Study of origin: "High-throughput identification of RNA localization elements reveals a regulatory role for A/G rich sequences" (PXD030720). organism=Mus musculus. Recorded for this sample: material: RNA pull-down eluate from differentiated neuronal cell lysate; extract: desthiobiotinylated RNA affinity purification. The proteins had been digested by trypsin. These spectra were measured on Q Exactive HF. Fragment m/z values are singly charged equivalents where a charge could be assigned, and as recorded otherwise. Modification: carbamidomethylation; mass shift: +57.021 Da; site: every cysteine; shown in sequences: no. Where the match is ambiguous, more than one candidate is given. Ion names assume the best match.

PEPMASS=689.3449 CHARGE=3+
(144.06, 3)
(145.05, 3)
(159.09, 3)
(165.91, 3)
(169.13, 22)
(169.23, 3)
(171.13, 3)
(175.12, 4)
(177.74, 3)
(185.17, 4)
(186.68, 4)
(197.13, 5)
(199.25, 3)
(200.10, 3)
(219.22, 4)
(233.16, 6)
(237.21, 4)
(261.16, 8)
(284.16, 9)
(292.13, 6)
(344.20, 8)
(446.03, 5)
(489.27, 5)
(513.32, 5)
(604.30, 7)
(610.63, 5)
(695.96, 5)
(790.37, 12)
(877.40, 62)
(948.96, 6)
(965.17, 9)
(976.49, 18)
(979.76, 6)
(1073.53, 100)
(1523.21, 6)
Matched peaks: 489.27: y4; 604.30: y5 +D; 790.37: y6 +W; 877.40: y7 +S; 976.49: y8 +V; 1073.53: y9 +P; 261.16: b2 +IF; 344.20: b3-H2O; 233.16: a2; 169.13: internal PV-CO; 197.13: internal PV; 284.16: internal PVS; 159.09: W immonium
Match: IFTLGNAEFPVSWDNEVK
Reliability: 90%
Mods: none
Theoretical neutral mass: 2065.0157 Da
Share of listed intensity explained: 74%
Source protein: Actin-histidine N-methyltransferase (Setd3, Q91WC0)
Location: 408-425
Taxon: Mus musculus
Residues the ladder does not order: I1-F2, T3-F9, N15-K18